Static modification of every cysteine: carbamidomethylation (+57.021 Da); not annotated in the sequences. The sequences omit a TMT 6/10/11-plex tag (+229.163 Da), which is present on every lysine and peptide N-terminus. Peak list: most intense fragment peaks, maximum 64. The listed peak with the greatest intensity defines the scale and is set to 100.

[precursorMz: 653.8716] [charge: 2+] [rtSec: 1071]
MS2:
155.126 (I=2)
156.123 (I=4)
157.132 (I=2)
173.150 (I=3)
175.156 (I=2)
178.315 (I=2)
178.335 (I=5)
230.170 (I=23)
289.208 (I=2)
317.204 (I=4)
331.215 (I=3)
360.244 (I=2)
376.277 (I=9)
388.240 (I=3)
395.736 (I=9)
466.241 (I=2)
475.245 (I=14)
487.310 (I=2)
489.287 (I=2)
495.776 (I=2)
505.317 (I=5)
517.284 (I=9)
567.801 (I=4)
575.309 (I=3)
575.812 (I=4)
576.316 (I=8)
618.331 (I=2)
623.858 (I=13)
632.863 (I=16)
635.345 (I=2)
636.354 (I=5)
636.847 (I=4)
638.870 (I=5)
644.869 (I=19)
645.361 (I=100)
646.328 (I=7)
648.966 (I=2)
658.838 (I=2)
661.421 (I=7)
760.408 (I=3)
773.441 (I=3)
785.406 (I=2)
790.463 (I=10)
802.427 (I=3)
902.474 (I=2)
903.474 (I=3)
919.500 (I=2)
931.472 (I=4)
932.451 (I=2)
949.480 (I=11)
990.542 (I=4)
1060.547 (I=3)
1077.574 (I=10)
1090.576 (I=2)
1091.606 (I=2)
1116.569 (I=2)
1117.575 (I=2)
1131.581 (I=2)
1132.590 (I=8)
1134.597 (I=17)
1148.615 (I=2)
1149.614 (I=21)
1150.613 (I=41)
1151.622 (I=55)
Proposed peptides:
#1 SAEEREK | 99%
Molecular formula: C49[13C]8H97N13[15N]2O19
Explained intensity: 46%
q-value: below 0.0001
Neutral mass: 1305.729 Da
Residues whose order the peaks leave open: none
Fragment ions: y1 376.277; y2 505.317; y3 661.421; y4 790.463; y4++ 395.736; y5 919.500; y6 990.542; y6++ 495.776; b1 317.204; b2 388.240; b3 517.284; b4 646.328; b5 802.427; b6 931.472; b6++ 466.241; y2-H2O 487.310; y4-NH3 773.441; y5-NH3 902.474; b5-NH3 785.406; a1 289.208; a2 360.244; a3 489.287; a4 618.331; a6 903.474; precursor-H2O++ 644.869; precursor-NH3++ 645.361; intact tag 230.170

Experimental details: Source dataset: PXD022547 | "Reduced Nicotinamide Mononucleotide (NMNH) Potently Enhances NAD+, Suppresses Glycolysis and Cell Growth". organism=Homo sapiens. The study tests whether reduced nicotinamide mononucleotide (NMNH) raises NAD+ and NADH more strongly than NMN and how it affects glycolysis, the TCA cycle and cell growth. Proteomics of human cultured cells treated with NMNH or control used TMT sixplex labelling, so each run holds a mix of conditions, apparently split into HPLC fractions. Sample details: material: cultured cells. Protein cleavage by trypsin. Fragmentation was carried out by HCD, with Orbitrap Fusion Lumos as the instrument.